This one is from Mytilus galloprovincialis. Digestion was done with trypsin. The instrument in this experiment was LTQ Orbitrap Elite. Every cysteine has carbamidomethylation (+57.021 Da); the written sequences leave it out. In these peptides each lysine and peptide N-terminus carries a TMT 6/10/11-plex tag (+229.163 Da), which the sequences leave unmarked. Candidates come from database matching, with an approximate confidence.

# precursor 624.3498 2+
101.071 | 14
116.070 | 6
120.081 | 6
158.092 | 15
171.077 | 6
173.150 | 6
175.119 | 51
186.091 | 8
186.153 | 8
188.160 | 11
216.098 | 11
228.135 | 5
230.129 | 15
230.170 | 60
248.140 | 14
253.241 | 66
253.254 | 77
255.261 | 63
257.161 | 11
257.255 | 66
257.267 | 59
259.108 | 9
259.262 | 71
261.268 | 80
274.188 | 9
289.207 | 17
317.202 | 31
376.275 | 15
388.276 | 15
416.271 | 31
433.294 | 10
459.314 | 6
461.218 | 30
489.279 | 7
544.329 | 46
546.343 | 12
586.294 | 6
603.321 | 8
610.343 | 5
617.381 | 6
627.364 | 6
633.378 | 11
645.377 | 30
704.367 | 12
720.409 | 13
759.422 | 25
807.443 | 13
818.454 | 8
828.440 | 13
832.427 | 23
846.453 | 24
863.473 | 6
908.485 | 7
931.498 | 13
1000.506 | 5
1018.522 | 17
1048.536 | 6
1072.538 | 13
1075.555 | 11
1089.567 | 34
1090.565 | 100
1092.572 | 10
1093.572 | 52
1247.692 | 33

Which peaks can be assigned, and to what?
{"175.119": "y1", "274.188": "y2", "489.279": "y4", "603.321": "y5", "704.367": "y6", "832.427": "y7", "931.498": "y8", "317.202": "b1", "416.271": "b2", "544.329": "b3", "645.377": "b4", "759.422": "b5", "846.453": "b6", "158.092": "y1-NH3", "257.161": "y2-NH3", "586.294": "y5-NH3", "627.364": "b4-H2O", "828.440": "b6-H2O", "289.207": "a1", "388.276": "a2", "617.381": "a4", "818.454": "a6", "1247.692": "parent", "101.071": "Q immonium", "230.170": "cleaved tag"}

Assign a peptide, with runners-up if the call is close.
SVQTNSQVR
Confidence: 0.99

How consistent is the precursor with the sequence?
Against the calculated m/z of 624.3489, the error is +1.4 ppm.

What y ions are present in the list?
y1, y2, y4, y5, y6, y7 and y8.

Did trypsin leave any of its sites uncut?
There are none.